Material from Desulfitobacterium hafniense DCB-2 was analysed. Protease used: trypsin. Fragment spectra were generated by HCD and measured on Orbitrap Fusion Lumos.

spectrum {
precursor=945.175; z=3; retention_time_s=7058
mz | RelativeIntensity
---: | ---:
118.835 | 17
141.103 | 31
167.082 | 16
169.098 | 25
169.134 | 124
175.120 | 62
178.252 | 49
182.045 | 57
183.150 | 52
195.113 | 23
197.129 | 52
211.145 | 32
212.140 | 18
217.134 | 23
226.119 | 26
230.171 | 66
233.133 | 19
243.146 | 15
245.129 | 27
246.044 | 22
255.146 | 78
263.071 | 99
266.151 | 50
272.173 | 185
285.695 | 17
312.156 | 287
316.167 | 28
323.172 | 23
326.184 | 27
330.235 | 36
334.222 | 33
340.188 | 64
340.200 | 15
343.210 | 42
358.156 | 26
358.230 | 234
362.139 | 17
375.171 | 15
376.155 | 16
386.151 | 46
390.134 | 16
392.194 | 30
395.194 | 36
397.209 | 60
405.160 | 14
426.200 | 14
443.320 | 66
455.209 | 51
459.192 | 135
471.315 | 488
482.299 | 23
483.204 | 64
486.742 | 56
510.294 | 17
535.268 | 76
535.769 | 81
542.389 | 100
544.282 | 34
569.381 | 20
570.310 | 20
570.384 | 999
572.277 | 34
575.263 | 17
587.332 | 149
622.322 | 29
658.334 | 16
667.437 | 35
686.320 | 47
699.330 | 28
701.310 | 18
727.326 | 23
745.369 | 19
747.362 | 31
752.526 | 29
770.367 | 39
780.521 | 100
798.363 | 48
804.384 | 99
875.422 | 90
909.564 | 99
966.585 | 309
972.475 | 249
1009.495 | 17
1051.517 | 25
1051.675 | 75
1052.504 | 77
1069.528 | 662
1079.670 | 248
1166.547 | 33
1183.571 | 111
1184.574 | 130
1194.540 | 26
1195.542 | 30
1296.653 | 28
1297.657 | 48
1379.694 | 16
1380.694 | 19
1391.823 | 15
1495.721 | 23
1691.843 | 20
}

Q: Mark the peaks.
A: 570.384 b3; 1069.528 y10; 471.315 b2; 966.585 b7; 312.156 int(PVD); 972.475 y9; 1079.670 b8; 358.230 b1; 272.173 y2; 587.332 y5; 459.192 int(PVDM(ox)); 1184.574 y11 isotope; 169.134 int(VP-CO); 1183.571 y11; 542.389 a3; 780.521 b5; 263.071 int(DM(ox)); 909.564 b6; 804.384 y7; 875.422 y8; 535.769 y10^2 isotope; 255.146 y2-NH3; 1052.504 y10-NH3; 535.268 y10^2; 1051.675 a8; 443.320 a2; 230.171 tag ion; 483.204 int(PPAGC(cam)); 340.188 int(PIE); 175.120 y1; 397.209 int(PIEG); 486.742 y9^2; 197.129 int(VP); 183.150 int(PI-CO); 266.151 int(PPA); 686.320 int(PVDM(ox)LN); 386.151 int(PAGC(cam)); 343.210 y3; 330.235 a1; 667.437 b4; 572.277 int(PVDM(ox)L); 1166.547 y11-NH3; 211.145 int(PI); 747.362 y6; 141.103 int(PA-CO); 752.526 a5; 1296.653 y12; 316.167 int(PFA); 245.129 int(PF); 326.184 y3-NH3; 226.119 int(PAG); 169.098 int(PA); 217.134 int(PF-CO); 195.113 int(PP); 323.172 int(PPAG); 570.310 y5-NH3; 1380.694 y13-CH4SO isotope; 510.294 int(PIEGL); 362.139 int(VDM(ox)); 1379.694 y13-CH4SO; 376.155 int(DM(ox)L); 375.171 int(M(ox)LN); 405.160 int(C(cam)PF)

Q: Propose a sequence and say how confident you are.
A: (tmt)-QLVPIEGLPVDM(ox)LNPPAGC(cam)PFAPR
Confidence: 0.99

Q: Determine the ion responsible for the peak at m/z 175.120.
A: m/z 175.120 is y1: the last residue (R), charge 1+.